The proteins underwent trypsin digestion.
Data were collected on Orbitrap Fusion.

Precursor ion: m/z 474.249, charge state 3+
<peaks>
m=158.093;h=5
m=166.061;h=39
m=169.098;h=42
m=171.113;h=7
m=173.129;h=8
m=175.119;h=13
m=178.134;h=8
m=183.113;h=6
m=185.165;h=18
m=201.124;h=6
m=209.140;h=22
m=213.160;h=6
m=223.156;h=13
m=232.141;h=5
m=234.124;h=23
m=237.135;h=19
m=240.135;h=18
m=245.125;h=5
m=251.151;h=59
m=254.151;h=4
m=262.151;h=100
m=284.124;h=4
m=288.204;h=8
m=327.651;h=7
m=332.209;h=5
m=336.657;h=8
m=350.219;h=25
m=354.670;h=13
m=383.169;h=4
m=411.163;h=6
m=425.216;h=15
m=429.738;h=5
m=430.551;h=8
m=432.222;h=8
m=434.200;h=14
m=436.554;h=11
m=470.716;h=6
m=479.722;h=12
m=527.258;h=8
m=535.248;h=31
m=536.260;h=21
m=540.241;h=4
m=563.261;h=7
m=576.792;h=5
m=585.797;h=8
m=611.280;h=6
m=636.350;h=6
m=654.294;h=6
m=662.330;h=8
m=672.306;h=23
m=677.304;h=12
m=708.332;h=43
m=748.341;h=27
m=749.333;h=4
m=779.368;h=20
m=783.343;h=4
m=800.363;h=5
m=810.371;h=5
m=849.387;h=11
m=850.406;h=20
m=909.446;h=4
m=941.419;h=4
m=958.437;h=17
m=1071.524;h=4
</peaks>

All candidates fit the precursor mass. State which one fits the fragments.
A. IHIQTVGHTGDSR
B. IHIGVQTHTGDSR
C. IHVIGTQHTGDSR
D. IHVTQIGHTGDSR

Candidate C, IHVIGTQHTGDSR.

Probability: 99%
Fragment assignments:
y1-NH3	158.09
int. IG	171.11
y1	175.12
int. VI-CO	185.17
int. HV-CO	209.14
int. VI	213.16
a2	223.16
int. HV	237.14
y2-NH3	245.13
b2	251.15
y2	262.15
y6-H2O^2	327.65
b3-H2O	332.21
y6^2	336.66
b3	350.22
int. HTGD	411.16
y4	434.20
y12^3	436.55
y9-H2O^2	470.72
y9^2	479.72
y10-H2O^2	527.26
y5	535.25
y10^2	536.26
y11-H2O^2	576.79
y11^2	585.80
y6-H2O	654.29
y6	672.31
y7-NH3	783.34
y7	800.36
y9	958.44
y10	1071.52
Looks chimeric with: VTANMAEGR, charge 2, m/z 474.73; its peaks: b2 201.12, y2 232.14, y4 432.22, y5 563.26, y6 677.30, y7 748.34, y8 849.39